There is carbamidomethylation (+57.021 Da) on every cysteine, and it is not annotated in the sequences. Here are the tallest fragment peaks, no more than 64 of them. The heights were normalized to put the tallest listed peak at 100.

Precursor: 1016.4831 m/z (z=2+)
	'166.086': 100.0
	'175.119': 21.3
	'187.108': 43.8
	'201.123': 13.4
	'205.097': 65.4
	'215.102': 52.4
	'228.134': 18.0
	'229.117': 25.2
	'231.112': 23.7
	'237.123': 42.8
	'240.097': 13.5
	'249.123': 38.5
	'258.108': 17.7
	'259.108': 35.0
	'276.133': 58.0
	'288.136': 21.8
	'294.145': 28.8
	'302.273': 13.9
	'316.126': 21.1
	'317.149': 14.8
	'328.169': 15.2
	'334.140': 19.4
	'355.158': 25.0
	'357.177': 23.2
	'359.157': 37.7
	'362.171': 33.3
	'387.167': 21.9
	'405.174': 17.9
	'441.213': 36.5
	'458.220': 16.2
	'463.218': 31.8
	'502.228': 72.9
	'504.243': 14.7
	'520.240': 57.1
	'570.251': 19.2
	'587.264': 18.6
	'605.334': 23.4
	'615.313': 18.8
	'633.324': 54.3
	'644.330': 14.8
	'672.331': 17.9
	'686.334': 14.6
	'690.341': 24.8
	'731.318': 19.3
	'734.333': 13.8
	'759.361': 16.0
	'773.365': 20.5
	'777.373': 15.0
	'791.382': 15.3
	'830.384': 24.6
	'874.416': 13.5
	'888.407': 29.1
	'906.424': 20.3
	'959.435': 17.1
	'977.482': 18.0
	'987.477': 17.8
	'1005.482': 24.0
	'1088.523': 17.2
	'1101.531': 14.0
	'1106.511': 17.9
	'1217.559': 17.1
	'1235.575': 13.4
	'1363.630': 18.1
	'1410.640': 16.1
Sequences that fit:
  DVFTGIGSEVTEQVEFGAF (very strong)
Mods: none | Chemical formula: C92H134N20O32 | Monoisotopic mass: 2030.9473 Da | Share of listed intensity explained: 72% | Backbone bonds with an ion: 16 of 18 | Taxon: Ectocarpus siliculosus | Cleavage: one end was not made by the enzyme
What each peak is:
	'166.086': 100.0 y(1)
	'175.119': 21.3 ?
	'187.108': 43.8 a(2)
	'201.123': 13.4 internal VT
	'205.097': 65.4 internal FG
	'215.102': 52.4 b(2)
	'228.134': 18.0 internal QV
	'229.117': 25.2 internal EV
	'231.112': 23.7 internal FT-H2O
	'237.123': 42.8 y(2)
	'240.097': 13.5 internal EQ-H2O
	'249.123': 38.5 internal FT
	'258.108': 17.7 internal EQ
	'259.108': 35.0 ?
	'276.133': 58.0 y(3)-H2O
	'288.136': 21.8 ?
	'294.145': 28.8 y(3)
	'302.273': 13.9 ?
	'316.126': 21.1 ?
	'317.149': 14.8 ?
	'328.169': 15.2 ?
	'334.140': 19.4 internal EFG
	'355.158': 25.0 ?
	'357.177': 23.2 internal EQV
	'359.157': 37.7 internal TEQ
	'362.171': 33.3 b(3)
	'387.167': 21.9 ?
	'405.174': 17.9 internal EFGA
	'441.213': 36.5 y(4)
	'458.220': 16.2 ?
	'463.218': 31.8 b(4)
	'502.228': 72.9 b(5)-H2O
	'504.243': 14.7 internal QVEF
	'520.240': 57.1 b(5)
	'570.251': 19.2 y(5)
	'587.264': 18.6 ?
	'605.334': 23.4 ?
	'615.313': 18.8 b(6)-H2O
	'633.324': 54.3 b(6)
	'644.330': 14.8 ?
	'672.331': 17.9 b(7)-H2O
	'686.334': 14.6 ?
	'690.341': 24.8 b(7)
	'731.318': 19.3 ?
	'734.333': 13.8 ?
	'759.361': 16.0 b(8)-H2O
	'773.365': 20.5 ?
	'777.373': 15.0 b(8)
	'791.382': 15.3 ?
	'830.384': 24.6 ?
	'874.416': 13.5 ?
	'888.407': 29.1 b(9)-H2O
	'906.424': 20.3 b(9)
	'959.435': 17.1 ?
	'977.482': 18.0 ?
	'987.477': 17.8 b(10)-H2O
	'1005.482': 24.0 b(10)
	'1088.523': 17.2 b(11)-H2O
	'1101.531': 14.0 ?
	'1106.511': 17.9 ?
	'1217.559': 17.1 b(12)-H2O
	'1235.575': 13.4 b(12)
	'1363.630': 18.1 b(13)
	'1410.640': 16.1 ?

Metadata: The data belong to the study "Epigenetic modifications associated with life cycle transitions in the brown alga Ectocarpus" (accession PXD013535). Species of origin: Ectocarpus siliculosus. The sample: strain: Ec32; material: histones from isolated nuclei; extract: acid-extracted histones, SDS-PAGE gel band, protease digest. Digested with trypsin. The spectra come from Q Exactive HF-X, and fragmentation was by HCD.